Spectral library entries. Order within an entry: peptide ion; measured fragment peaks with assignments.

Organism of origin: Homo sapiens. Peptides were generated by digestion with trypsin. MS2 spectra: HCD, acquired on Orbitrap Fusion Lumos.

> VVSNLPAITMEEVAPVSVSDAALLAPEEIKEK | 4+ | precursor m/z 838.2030
171.149: 36 [a2]; 197.128: 11 [internal-PV]; 199.144: 21 [b2];
202.082: 11 [internal-SN]; 259.093: 14 [internal-EE]; 284.161: 13 [internal-PVS];
315.167: 10 [internal-SNL]; 365.219: 22; 383.230: 14 [internal-PAIT];
404.251: 12 [y3]; 414.235: 19 [internal-VSNL]; 436.741: 12 [y7 2+];
485.309: 10 [a5]; 491.182: 12 [internal-TMEE]; 513.304: 37 [b5];
585.288: 13 [internal-PVSVSD]; 643.315: 12 [internal-PAITME]; 681.394: 11 [b7];
709.351: 11; 727.366: 20; 772.355: 26;
794.478: 19 [b8]; 850.462: 12 [y16 2+]; 871.424: 14;
872.473: 92 [y7]; 877.516: 14 [b9-H2O]; 895.526: 10 [b9];
942.462: 12; 943.509: 66 [y8]; 948.521: 100 [y18 2+];
984.039: 36 [y19 2+]; 1033.569: 11 [y20 2+]; 1056.595: 50 [y9];
1169.678: 30 [y10]; 1240.715: 23 [y11]; 1284.650: 14 [b12];
1311.756: 15 [y12]; 1426.782: 10 [y13]; 1513.813: 28 [y14];
1699.909: 12 [y16]
Certainty: firm, 99%